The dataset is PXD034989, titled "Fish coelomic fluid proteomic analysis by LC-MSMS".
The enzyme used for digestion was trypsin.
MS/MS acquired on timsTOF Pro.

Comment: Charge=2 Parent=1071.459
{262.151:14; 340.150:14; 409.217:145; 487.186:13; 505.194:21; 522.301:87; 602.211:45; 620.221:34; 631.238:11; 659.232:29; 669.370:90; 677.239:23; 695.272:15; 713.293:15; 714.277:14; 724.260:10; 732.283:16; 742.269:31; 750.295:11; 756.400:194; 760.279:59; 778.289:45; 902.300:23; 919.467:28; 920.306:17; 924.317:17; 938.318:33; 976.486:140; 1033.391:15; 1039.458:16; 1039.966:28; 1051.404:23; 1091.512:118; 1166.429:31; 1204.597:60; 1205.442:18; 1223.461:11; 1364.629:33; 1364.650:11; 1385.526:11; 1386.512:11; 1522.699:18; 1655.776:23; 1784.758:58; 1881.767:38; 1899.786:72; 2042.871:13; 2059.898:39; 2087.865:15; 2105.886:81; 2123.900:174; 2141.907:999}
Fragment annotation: 262.151 -> y2 +SR, 409.217 -> y3 +F, 522.301 -> y4 +I, 669.370 -> y5 +F, 756.400 -> y6 +S, 919.467 -> y7 +Y, 976.486 -> y8 +G, 1091.512 -> y9 +D, 1204.597 -> y10 +L, 1364.629 -> y11 +C(cam), 1522.699 -> y13 +GT, 1784.758 -> y15 +M(ox)D, 1899.786 -> y16 +D, 505.194 -> b4, 620.221 -> b5 +D, 677.239 -> b6 +G, 778.289 -> b7 +T, 938.318 -> b8 +C(cam), 1051.404 -> b9 +L, 1166.429 -> b10 +D, 1223.461 -> b11 +G, 1386.512 -> b12 +Y, 1881.767 -> y16-H2O, 340.150 -> b3-H2O, 487.186 -> b4-H2O, 602.211 -> b5-H2O, 659.232 -> b6-H2O, 760.279 -> b7-H2O, 920.306 -> b8-H2O, 1033.391 -> b9-H2O, 1205.442 -> b11-H2O, 750.295 -> a7, 1039.458 -> parent-CH4SO^2+, 2141.907 -> parent, 1039.966 -> parent-CH4SO^2+ isotope
Peptide matches:
1) ELDM(ox)DGTC(cam)LDGYSFIFSR, probability 0.99
Molecular formula: C92H136N22O33S2; Monoisotopic mass: 2140.9082 Da; Intensity explained: 83%; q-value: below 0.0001; Precursor neutral mass: 2140.903 Da